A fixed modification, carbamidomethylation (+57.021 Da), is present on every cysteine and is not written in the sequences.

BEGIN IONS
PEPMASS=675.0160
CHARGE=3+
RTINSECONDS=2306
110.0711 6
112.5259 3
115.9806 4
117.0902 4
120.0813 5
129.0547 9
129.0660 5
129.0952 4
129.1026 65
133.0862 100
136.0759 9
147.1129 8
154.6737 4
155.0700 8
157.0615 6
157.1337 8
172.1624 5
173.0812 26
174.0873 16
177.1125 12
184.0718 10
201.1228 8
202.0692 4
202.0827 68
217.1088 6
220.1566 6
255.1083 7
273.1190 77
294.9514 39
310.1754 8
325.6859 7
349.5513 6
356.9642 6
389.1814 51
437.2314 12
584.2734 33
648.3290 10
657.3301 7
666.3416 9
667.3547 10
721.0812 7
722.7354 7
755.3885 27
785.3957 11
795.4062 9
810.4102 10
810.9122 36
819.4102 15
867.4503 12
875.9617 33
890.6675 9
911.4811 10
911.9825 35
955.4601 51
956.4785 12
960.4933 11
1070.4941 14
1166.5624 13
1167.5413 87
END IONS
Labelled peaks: 147.1129 -> y1 +K; 310.1754 -> y2 +Y; 955.4601 -> y7; 1070.4941 -> y8 +N(deam); 1167.5413 -> y9 +P; 584.2734 -> y9(2+); 648.3290 -> y10(2+) +K; 755.3885 -> y12(2+) +TL; 819.4102 -> y13(2+) +Q; 875.9617 -> y14(2+) +L; 911.4811 -> y15(2+) +A; 202.0827 -> b2 +NS; 273.1190 -> b3 +A; 129.1026 -> y1-H2O; 810.4102 -> y13-H2O(2+); 810.9122 -> y13-NH3(2+); 867.4503 -> y14-NH3(2+); 184.0718 -> b2-H2O; 255.1083 -> b3-H2O; 174.0873 -> a2; 120.0813 -> imm(F); 136.0759 -> imm(Y)
Assignment: NSALQTLKPN(deam)FQQNQYK (good, 85%)
PTMs: deamidation on N10
Elemental formula: C89H139N25O29
Precursor mass error: +4.5 ppm
Intensity explained: 56%
Bonds covered: 10 of 16
From protein: Spermatogenesis-associated protein 22 (SPATA22, Q8NHS9)
Protein positions: 194-210
Organism: Homo sapiens

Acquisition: organism=Homo sapiens. Protein digestion was performed with trypsin. Acquired with HCD fragmentation.